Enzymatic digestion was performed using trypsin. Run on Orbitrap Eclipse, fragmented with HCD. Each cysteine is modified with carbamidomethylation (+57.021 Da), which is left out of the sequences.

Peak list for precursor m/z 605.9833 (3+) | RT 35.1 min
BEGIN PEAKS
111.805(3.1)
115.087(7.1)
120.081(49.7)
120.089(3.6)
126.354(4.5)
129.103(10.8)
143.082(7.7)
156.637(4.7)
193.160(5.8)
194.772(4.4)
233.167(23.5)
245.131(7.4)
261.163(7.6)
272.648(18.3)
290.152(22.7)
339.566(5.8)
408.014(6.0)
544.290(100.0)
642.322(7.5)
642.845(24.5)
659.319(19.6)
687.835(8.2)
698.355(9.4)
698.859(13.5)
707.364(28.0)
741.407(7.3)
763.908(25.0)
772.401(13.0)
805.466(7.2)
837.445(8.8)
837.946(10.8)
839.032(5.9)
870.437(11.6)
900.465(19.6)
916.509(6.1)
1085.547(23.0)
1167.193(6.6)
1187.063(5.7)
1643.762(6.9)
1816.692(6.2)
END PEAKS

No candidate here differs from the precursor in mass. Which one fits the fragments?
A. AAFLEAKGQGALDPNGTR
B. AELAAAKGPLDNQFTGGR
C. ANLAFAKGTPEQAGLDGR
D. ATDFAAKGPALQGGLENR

It is A, AAFLEAKGQGALDPNGTR. Count the b and y ions that match: 12 for A, 0 for B, 0 for C and 0 for D.

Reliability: 99%
Fragment annotation: {"a_2": 115.087, "imm(F)": 120.081, "b_2": 143.082, "internal-FL-CO": 233.167, "internal-FL": 261.163, "y_5^2": 272.648, "b_3": 290.152, "y_5": 544.290, "y_13^2": 642.845, "y_6": 659.319, "y_14-H2O^2": 698.355, "y_14-NH3^2": 698.859, "y_14^2": 707.364, "y_15^2": 763.908, "y_7": 772.401, "y_16^2": 837.445, "y_16^2 isotope": 837.946, "y_9": 900.465, "b_9": 916.509, "y_11": 1085.547}